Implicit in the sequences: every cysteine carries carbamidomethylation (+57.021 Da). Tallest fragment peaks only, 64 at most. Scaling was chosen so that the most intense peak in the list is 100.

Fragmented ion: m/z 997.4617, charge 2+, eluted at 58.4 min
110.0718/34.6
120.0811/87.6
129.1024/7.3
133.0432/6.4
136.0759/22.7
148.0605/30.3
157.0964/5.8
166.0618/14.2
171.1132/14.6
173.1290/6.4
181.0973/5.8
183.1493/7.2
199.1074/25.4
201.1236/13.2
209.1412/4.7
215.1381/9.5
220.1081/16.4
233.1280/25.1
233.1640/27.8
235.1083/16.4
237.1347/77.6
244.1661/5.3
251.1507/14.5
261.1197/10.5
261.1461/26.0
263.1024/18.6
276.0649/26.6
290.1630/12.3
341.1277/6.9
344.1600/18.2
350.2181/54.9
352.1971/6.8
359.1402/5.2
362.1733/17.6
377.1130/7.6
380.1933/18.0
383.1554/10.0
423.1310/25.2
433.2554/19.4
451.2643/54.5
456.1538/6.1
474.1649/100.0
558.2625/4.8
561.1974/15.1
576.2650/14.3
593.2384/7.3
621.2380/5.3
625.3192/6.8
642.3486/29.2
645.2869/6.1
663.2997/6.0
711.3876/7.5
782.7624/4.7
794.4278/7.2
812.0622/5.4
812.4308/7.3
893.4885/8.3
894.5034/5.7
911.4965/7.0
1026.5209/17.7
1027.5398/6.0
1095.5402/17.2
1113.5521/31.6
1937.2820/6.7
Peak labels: y1 (148.06), y2 (261.15), b2 (237.13), b3 (350.22), b4 (451.26), b6 (711.39), b7 (812.43), b8 (911.50), b9 (1026.52), b10 (1113.55), b4-H2O (433.26), b7-H2O (794.43), b8-H2O (893.49), b10-H2O (1095.54), a2 (209.14), int TP-CO (171.11), int TV-CO (173.13), int TP-H2O (181.10), int TP (199.11), int TV (201.12), int LT (215.14), int DF-CO (235.11), int HL (251.15), int DF (263.10), int CD (276.06), int PTC-H2O (341.13), int TPY-H2O (344.16), int HLT (352.20), int PTC (359.14), int TPY (362.17), int TCD (377.11), int CDF (423.13), int PTCD (474.16), int PYTVD (576.27), int PTCDF (621.24), int PYTVDS (663.30), H immonium (110.07), F immonium (120.08), C(cam) immonium (133.04), Y immonium (136.08)
Peptide: VHLTPYTVDSPTCDFLE
Confidence in the match: 0.99
PTMs: only the fixed ones
Elemental formula: C89H132N20O30S
Error: -2.5 ppm
Explained intensity: 77%
Bond coverage: 10 of 16
Source protein: Cell cycle and apoptosis regulator protein 2 (Ccar2, Q8VDP4)
Protein positions: 226-242
Observed mass: 1992.909 Da

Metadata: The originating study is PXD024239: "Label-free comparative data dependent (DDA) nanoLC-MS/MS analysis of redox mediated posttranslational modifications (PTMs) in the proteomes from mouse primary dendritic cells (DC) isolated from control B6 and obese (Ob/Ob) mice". Organism of origin: Mus musculus. Peptides were produced with trypsin as the protease. The peptides were measured on Q Exactive HF.